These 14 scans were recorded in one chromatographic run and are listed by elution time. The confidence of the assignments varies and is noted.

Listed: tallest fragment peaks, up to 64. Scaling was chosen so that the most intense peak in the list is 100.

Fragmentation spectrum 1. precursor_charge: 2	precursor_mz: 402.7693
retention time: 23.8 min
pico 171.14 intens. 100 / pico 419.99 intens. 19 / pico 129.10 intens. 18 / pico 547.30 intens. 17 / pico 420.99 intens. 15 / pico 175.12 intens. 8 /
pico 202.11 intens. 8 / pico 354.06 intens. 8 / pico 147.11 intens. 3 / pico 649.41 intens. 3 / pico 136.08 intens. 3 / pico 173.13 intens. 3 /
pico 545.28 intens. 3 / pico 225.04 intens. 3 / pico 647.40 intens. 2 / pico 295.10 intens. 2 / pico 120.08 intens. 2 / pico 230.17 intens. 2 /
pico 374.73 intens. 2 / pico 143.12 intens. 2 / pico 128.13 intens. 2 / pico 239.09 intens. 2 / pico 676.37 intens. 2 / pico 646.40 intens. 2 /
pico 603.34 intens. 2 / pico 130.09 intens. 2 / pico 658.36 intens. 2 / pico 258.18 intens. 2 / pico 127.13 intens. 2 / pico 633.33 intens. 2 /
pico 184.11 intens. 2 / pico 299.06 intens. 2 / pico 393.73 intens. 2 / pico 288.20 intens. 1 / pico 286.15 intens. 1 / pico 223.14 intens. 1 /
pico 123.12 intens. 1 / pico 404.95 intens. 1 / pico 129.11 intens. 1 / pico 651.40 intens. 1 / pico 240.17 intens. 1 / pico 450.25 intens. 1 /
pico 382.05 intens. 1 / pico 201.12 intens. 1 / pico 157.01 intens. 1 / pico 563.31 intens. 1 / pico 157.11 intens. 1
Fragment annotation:
imm(F) 120.08
y1-H2O 129.10
y1-NH3 130.09
y1 147.11
What it could be:
* KVIAVFK - 0.60

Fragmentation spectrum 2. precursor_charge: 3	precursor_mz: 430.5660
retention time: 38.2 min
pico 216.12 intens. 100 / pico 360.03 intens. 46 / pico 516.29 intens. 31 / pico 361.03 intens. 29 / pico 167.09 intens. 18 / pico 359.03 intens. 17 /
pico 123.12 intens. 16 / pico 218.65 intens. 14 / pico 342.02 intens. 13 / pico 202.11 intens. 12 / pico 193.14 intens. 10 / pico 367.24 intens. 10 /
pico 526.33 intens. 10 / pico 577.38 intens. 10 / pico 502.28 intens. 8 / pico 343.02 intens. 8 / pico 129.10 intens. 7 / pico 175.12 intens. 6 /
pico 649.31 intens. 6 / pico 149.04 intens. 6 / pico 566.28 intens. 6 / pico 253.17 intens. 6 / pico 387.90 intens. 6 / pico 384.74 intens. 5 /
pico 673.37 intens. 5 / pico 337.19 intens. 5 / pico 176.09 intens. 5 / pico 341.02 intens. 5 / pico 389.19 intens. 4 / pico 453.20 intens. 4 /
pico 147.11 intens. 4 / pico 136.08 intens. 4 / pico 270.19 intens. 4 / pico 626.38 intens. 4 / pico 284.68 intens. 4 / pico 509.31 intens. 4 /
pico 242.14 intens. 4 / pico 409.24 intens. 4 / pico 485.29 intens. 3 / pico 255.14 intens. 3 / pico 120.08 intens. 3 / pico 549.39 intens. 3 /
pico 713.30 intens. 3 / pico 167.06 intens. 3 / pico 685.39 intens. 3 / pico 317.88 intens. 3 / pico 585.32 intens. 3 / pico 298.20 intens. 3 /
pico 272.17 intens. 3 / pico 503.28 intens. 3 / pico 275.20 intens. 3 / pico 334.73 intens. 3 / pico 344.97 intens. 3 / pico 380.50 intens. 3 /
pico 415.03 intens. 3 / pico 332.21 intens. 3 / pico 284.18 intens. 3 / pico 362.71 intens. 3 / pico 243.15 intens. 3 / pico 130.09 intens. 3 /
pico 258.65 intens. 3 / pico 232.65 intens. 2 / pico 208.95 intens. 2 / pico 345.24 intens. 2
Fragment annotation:
y1 175.12
b4^2 232.65
b2-NH3 253.17
b2 270.19
b6^2 362.71
b3 367.24
y3-CH4SO 389.19
precursor-CH4SO^3 409.24
y3 453.20
y4-CH4SO 502.28
a5 549.39
y4 566.28
b5 577.38
y5-CH4SO 649.31
What it could be:
* LRPPIM[+15.9949]IM[+15.9949]MR - 0.50
* LRPPIM[+15.9949]IMM[+15.9949]R - 0.40

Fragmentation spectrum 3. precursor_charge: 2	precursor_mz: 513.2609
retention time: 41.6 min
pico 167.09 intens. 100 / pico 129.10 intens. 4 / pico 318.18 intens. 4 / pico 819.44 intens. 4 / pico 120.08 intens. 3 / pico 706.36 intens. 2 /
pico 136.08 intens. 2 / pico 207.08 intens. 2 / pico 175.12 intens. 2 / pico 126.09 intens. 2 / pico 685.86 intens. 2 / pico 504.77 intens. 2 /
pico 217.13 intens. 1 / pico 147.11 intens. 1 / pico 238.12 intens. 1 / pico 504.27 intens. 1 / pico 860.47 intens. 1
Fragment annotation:
imm(Y) 136.08
y2 207.08
b6 706.36
b7 819.44
What it could be:
* M[+15.9949]KLPGYLMG - 0.90

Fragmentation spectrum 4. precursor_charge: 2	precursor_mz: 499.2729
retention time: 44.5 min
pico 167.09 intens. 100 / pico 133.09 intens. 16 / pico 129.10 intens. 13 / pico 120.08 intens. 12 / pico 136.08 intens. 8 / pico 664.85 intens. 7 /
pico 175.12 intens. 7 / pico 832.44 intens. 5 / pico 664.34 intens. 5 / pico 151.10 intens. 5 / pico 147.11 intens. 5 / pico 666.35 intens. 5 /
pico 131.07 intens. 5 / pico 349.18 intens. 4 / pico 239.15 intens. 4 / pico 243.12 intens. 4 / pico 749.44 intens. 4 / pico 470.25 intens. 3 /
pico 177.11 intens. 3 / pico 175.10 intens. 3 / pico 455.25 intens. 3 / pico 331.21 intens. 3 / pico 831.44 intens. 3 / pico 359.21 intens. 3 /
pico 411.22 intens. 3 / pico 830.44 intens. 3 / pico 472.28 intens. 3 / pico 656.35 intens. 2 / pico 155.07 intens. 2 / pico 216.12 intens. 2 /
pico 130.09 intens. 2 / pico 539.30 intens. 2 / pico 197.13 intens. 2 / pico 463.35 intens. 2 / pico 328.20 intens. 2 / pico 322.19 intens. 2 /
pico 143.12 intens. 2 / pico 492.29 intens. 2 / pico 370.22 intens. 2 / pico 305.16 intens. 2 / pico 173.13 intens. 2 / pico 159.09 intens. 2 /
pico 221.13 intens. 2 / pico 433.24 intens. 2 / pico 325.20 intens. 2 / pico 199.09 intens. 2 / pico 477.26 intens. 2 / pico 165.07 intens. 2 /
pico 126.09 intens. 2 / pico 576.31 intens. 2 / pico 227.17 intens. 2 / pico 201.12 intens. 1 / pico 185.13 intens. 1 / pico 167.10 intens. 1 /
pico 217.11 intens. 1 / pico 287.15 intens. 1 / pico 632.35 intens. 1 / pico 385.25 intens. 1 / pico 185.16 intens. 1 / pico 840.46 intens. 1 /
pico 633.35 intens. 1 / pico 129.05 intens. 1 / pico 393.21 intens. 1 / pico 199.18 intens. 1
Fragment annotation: no ion series assigned
What it could be: unidentified

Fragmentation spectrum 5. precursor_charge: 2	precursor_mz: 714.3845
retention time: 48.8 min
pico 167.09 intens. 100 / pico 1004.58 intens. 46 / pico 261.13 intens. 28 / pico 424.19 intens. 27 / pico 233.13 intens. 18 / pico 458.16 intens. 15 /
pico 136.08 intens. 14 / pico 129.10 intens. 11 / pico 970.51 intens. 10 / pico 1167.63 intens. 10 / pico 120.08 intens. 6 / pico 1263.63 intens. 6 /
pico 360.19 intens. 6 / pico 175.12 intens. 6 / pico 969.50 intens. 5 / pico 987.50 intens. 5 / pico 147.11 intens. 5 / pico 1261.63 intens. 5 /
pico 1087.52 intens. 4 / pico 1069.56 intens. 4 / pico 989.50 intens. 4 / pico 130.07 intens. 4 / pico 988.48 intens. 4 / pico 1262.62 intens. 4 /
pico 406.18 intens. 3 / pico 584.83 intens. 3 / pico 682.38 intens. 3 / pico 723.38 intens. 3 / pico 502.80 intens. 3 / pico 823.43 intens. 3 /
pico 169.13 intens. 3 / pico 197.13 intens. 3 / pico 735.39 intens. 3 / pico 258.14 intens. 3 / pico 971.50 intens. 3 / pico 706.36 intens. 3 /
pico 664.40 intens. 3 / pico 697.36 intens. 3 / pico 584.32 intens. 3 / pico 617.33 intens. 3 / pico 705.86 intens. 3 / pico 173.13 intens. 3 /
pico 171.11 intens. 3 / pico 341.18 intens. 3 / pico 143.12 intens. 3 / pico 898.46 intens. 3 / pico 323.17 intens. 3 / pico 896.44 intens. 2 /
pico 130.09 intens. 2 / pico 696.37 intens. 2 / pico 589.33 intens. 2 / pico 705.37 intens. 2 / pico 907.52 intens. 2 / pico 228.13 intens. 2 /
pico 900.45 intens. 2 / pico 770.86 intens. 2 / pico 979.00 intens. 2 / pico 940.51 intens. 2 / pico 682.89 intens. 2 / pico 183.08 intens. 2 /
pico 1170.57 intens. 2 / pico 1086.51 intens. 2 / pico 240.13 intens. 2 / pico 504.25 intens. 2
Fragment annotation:
y1-H2O 129.10
y1-NH3 130.09
imm(Y) 136.08
y1 147.11
b2-CH4SO 197.13
a2 233.13
y2-NH3 258.14
b2 261.13
internal PGSV 341.18
b3-CH4SO 360.19
b3-H2O 406.18
b3 424.19
y9^2 502.80
internal PGSVY 504.25
y10^2 584.32
internal PGSVYL 617.33
y5 664.40
precursor-H2O^2 705.37
precursor-NH3^2 705.86
precursor-NH3^2 M+1 706.36
y8 907.52
y9 1004.58
y10 1167.63
b11-H2O 1263.63
What it could be:
* M[+15.9949]LYPGSVYLLQK - 0.90

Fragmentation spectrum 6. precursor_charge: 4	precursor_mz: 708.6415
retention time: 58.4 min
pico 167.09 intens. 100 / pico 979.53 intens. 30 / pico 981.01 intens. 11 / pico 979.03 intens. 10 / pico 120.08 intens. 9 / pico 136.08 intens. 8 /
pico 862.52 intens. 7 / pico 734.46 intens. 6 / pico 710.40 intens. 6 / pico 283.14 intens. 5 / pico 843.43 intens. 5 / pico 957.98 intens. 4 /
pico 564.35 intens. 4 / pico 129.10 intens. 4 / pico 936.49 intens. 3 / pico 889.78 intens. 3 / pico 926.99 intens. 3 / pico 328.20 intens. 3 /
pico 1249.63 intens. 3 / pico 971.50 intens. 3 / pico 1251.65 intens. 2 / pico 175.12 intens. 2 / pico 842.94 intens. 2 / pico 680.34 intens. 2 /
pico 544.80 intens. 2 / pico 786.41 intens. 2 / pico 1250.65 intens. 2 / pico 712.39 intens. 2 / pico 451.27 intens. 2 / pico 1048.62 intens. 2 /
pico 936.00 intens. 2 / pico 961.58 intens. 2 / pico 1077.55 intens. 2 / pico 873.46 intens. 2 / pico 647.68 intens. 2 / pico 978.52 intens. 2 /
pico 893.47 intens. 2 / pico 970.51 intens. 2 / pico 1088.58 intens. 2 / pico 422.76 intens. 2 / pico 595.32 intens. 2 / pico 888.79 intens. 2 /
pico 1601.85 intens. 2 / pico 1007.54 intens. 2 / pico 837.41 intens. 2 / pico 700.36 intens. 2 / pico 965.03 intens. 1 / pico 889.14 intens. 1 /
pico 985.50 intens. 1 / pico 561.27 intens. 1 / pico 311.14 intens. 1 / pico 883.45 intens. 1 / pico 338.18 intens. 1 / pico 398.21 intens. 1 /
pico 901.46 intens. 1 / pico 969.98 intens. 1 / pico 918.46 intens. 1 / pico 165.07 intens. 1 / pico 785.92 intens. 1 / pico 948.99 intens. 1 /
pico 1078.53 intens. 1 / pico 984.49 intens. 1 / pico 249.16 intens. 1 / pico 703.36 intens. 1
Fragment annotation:
imm(F) 120.08
imm(Y) 136.08
y1 175.12
a2 249.16
y2 338.18
y3 451.27
y4 564.35
b16^3 595.32
b13^2 712.39
y6 734.46
b14^2 785.92
b15^2 842.94
y7 862.52
b17-H2O^2 926.99
y8 961.58
y9 1048.62
What it could be:
* IYKSDGIKGLYQGFNVSVQGIIIYR - 0.90

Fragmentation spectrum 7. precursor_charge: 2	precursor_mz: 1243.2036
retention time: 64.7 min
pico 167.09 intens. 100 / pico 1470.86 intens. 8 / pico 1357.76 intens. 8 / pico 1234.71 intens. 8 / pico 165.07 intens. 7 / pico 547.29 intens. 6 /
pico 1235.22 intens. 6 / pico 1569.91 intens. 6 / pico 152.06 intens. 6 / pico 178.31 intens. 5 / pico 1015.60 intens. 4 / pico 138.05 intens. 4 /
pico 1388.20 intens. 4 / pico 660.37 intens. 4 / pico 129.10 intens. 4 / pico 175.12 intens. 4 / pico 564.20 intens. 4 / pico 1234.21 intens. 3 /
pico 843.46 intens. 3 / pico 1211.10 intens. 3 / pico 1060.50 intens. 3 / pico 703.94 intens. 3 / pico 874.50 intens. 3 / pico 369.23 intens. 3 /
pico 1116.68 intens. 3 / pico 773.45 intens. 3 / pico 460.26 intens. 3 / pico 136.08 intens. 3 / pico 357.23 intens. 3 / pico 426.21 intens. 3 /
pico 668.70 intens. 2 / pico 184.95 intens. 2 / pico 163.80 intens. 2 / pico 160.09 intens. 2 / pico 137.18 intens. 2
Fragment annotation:
imm(Y) 136.08
y4 460.26
y5 547.29
y6 660.37
y7 773.45
y8 874.50
b9 1015.60
precursor-H2O^2 1234.21
precursor-NH3^2 1234.71
y13 1357.76
y14 1470.86
y15 1569.91
What it could be:
* KNGLYLNLVLGNVNVTLLSNQAK - 0.90

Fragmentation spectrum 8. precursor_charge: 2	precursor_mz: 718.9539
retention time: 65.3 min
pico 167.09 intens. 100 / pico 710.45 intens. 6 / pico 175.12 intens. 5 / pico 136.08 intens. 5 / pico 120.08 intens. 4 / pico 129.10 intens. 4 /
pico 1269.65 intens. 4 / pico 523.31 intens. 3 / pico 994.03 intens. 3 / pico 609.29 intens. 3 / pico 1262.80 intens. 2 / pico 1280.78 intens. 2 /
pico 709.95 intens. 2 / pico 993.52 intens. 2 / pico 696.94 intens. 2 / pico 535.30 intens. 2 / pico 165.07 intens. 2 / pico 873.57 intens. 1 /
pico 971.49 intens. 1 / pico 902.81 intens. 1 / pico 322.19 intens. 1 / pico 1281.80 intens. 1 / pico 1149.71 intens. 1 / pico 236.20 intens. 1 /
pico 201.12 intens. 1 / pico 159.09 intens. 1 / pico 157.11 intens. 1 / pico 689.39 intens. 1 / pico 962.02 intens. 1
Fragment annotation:
imm(Y) 136.08
y1-H2O 157.11
y1 175.12
precursor-H2O^2 709.95
precursor-NH3^2 710.45
b7 873.57
b9 1149.71
b10 1262.80
y10 1280.78
What it could be:
* RTILLLYYLLR - 0.90

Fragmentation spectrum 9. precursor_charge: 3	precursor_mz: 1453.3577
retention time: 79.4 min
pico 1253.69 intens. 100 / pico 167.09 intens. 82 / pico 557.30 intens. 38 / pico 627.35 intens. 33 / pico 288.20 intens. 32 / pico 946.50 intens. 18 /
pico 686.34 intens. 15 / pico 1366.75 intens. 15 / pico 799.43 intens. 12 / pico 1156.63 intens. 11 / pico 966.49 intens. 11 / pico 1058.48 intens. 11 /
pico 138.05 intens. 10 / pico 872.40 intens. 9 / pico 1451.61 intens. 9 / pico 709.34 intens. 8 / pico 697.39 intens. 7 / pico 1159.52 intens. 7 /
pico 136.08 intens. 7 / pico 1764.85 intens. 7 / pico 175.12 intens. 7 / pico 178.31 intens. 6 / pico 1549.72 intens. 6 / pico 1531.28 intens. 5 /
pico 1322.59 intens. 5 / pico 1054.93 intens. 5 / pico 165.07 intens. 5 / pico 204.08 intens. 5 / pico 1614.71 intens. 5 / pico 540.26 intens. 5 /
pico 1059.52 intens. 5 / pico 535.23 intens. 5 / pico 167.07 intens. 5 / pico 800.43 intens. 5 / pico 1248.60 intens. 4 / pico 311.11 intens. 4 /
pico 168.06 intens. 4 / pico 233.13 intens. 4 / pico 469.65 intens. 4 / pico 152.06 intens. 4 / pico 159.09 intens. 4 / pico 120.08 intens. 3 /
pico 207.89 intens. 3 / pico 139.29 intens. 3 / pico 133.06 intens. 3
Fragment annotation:
imm(F) 120.08
imm(Y) 136.08
imm(W) 159.09
y1 175.12
y2 288.20
internal YM[+15.9949] 311.11
y5 557.30
y11^2 627.35
y6 686.34
internal PPLFLE 697.39
b6 709.34
y7 799.43
b7 872.40
y8 946.50
b8 1058.48
y10 1156.63
b9 1159.52
y11 1253.69
b10 1322.59
y12 1366.75
b11 1451.61
b12 1614.71
What it could be:
* SIGHQWYWTYEYTDYGGLIFNSYM[+15.9949]LPPLFLEPGDLR - 0.90

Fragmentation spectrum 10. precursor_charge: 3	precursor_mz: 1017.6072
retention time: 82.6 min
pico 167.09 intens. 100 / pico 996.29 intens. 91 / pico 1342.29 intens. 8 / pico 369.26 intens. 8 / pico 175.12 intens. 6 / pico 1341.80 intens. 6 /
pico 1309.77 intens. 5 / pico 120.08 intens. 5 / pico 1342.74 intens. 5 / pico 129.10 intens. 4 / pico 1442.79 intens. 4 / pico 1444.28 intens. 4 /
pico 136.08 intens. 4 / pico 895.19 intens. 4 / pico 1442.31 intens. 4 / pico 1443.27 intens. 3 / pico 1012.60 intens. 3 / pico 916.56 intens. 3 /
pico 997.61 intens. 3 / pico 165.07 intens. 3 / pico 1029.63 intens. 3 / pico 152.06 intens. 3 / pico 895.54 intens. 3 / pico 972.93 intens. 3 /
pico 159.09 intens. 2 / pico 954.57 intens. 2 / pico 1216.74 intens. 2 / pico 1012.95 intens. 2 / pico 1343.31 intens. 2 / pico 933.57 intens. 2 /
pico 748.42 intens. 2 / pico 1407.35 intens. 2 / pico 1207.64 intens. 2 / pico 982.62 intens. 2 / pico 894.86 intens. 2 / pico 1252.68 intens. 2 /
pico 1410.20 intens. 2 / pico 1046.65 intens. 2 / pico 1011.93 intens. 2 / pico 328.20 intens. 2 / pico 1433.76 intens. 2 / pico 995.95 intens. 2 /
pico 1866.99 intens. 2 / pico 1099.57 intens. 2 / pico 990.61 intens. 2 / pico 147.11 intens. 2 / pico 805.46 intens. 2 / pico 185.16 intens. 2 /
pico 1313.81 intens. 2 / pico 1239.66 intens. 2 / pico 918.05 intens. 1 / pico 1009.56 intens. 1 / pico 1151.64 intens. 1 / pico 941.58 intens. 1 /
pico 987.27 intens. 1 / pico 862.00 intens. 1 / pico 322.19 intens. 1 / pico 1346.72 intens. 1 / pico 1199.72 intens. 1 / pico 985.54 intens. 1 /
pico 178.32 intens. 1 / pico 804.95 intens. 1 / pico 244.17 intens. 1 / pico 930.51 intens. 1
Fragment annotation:
imm(Y) 136.08
y1 175.12
a2 185.16
b3 369.26
b14^2 748.42
b15^2 804.95
b15^2 M+1 805.46
b17^2 918.05
y8 933.57
precursor-NH3^3 1011.93
y9-NH3 1029.63
y9 1046.65
y11-NH3 1199.72
y11 1216.74
y25^2 1341.80
What it could be:
* VIRPPNYAGPLM[+15.9949]LGLLLAVIGGLVYLRR - 0.90

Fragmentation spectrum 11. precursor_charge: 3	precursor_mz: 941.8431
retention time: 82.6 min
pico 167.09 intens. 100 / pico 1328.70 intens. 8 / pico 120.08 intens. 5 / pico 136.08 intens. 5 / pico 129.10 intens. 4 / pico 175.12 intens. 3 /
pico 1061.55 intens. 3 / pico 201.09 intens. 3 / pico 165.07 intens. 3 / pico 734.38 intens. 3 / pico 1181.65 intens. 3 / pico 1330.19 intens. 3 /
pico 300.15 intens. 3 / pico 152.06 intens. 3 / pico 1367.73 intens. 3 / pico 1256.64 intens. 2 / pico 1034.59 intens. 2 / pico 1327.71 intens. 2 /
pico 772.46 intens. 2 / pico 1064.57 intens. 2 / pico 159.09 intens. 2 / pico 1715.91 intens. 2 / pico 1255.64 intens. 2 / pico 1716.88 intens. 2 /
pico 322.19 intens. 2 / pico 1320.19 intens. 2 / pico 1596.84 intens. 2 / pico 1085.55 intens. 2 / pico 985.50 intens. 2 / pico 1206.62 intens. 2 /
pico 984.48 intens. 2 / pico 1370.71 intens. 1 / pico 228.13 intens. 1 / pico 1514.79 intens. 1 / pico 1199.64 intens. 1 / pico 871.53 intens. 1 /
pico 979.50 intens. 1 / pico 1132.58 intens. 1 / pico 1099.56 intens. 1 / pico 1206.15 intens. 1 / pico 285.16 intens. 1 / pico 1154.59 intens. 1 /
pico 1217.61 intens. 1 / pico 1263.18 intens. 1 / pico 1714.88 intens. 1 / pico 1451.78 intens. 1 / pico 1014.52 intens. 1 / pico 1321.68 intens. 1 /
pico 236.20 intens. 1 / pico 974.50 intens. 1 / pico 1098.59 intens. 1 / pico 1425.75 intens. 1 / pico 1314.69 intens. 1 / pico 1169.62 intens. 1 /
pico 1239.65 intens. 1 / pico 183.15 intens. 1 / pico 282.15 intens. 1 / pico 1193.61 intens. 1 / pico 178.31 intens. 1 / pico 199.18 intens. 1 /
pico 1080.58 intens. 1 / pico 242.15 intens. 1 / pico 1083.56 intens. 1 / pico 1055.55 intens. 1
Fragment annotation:
imm(F) 120.08
imm(Y) 136.08
imm(W) 159.09
y1 175.12
b2 201.09
b3-H2O 282.15
b3 300.15
y7 772.46
y8 871.53
y17^2 1014.52
y9 1034.59
y18-NH3^2 1055.55
y10 1181.65
y21^2 1206.15
y11 1367.73
y12 1514.79
What it could be:
* EAVLNGLVATEVLM[+15.9949]WFYVGEIIGKR - 0.90

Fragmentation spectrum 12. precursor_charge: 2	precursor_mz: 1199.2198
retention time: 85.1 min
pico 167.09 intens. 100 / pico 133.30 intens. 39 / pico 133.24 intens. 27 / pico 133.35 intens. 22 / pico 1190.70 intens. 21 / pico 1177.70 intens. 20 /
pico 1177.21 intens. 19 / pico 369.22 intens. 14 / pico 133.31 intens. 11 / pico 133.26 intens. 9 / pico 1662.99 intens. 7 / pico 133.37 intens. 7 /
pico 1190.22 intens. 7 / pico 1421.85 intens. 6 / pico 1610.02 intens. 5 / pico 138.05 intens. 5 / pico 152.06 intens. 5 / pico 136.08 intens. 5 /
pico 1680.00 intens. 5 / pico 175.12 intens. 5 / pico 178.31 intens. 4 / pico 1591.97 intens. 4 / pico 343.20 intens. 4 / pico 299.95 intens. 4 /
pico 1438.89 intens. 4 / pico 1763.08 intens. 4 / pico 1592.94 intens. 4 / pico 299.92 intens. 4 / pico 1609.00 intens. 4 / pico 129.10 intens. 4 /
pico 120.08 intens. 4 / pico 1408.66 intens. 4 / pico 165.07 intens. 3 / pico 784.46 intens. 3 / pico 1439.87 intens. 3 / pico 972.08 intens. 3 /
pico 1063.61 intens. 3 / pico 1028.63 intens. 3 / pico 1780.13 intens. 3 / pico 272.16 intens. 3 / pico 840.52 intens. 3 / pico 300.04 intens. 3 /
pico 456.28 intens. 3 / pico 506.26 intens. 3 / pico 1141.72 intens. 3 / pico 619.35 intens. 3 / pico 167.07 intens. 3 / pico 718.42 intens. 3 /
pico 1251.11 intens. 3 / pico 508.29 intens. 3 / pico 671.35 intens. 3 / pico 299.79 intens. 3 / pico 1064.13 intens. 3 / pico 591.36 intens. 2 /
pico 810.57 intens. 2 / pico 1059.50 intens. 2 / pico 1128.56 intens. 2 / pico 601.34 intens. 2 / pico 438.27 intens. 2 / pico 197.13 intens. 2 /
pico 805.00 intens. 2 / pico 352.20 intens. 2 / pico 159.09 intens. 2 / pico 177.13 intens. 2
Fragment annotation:
imm(Y) 136.08
y1 175.12
b3 272.16
b4 343.20
y3-NH3 352.20
y3 369.22
b5-H2O 438.27
b5 456.28
y4-NH3 508.29
b6-H2O 601.34
b6 619.35
y5-NH3 671.35
b7 718.42
y6-NH3 784.46
y14^2 805.00
y15^2 840.52
precursor-H2O^2 1190.22
precursor-NH3^2 1190.70
y12-NH3 1421.85
y12 1438.89
y14-NH3 1591.97
y14 1609.00
y15-NH3 1662.99
y15 1680.00
What it could be:
* TGLALYVAGLNALLLLLYRPPR - 0.90

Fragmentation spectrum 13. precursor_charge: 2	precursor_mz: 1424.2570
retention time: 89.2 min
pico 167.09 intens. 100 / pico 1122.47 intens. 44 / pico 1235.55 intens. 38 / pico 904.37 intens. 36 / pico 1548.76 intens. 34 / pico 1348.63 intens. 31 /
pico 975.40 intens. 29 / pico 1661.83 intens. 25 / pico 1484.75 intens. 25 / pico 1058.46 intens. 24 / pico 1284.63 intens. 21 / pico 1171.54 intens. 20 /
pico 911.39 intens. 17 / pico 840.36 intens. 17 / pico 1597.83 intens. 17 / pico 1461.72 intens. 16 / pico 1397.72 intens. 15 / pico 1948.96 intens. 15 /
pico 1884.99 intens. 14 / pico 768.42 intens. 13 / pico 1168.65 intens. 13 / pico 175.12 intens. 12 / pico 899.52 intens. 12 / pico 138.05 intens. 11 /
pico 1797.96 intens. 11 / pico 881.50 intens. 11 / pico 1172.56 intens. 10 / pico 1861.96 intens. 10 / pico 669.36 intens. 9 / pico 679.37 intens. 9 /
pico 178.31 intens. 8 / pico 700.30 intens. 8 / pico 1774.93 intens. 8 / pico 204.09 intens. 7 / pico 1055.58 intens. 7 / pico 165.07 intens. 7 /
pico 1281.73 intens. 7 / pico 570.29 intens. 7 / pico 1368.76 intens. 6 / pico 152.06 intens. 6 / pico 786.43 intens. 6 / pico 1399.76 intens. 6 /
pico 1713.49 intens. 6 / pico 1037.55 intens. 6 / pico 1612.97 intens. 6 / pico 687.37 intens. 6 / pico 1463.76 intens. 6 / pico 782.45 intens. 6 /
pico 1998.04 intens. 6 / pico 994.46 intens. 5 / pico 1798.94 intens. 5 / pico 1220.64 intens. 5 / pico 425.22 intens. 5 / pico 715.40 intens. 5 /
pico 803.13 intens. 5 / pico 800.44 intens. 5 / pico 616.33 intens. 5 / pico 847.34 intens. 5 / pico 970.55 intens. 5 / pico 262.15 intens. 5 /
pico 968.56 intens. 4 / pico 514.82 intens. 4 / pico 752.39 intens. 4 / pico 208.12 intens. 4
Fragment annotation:
y1 175.12
y2 262.15
y3 425.22
y5 700.30
b8 715.40
b9-H2O 768.42
b9 786.43
y7-CH4SO 840.36
y6 847.34
b10-H2O 881.50
b10 899.52
y7 904.37
b11-H2O 968.56
y8 975.40
b12-H2O 1055.58
y9-CH4SO 1058.46
y9 1122.47
b13-H2O 1168.65
y10 1235.55
b14-H2O 1281.73
y11-CH4SO 1284.63
y11 1348.63
b15-H2O 1368.76
y12-CH4SO 1397.72
y12 1461.72
y13-CH4SO 1484.75
y13 1548.76
b17 1612.97
y14 1661.83
y15 1774.93
y16-CH4SO 1797.96
y16 1861.96
y17-CH4SO 1884.99
y17 1948.96
What it could be:
* VVGTGTSLALSSLLSLLLFAGM[+15.9949]QM[+15.9949]YSR - 0.99

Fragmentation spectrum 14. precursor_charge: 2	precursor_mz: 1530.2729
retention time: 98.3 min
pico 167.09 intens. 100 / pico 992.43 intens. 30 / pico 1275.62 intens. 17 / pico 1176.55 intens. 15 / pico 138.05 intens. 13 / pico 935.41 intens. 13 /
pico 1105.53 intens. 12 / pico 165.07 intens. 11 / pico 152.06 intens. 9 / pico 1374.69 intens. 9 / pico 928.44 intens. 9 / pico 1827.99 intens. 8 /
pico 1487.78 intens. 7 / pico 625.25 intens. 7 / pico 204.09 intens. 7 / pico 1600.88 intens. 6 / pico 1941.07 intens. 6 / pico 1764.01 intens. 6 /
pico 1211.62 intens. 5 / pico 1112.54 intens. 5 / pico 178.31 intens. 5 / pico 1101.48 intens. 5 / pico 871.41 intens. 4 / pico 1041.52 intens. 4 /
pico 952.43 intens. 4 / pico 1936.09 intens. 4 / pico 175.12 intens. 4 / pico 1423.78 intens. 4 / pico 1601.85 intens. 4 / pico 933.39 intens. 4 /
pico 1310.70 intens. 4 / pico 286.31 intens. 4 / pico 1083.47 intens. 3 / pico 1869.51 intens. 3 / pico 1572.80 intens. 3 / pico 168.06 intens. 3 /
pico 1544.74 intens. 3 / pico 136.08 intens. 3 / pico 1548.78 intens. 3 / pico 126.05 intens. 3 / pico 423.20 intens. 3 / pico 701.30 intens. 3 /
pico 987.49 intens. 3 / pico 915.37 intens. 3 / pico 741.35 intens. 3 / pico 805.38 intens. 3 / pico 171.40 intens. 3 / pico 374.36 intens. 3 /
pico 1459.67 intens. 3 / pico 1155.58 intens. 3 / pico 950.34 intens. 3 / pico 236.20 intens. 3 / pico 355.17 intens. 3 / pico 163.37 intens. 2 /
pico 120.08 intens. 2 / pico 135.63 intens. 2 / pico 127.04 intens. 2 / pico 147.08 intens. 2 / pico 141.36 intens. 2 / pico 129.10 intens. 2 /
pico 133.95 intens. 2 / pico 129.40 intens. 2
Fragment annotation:
imm(F) 120.08
y1-H2O 129.10
imm(Y) 136.08
internal FFQ 423.20
y5 625.25
b5 701.30
b7-H2O 915.37
y10-CH4SO 928.44
b7 933.39
y9 935.41
y10 992.43
y11-CH4SO 1041.52
b9-H2O 1101.48
y11 1105.53
y12 1176.55
y13-CH4SO 1211.62
y13 1275.62
y14-CH4SO 1310.70
y14 1374.69
y15-CH4SO 1423.78
b13 1459.67
y15 1487.78
b14 1572.80
y16 1600.88
y19 1827.99
y20 1941.07
What it could be:
* YDFFQTMSVIGGLLLVVALGPGGVSM[+15.9949]DEK - 0.90

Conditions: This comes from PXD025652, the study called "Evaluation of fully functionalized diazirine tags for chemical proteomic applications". Sample species: Homo sapiens. The peptides come from proteins digested with trypsin. MS instrument: Orbitrap Fusion Lumos | fragmentation: HCD.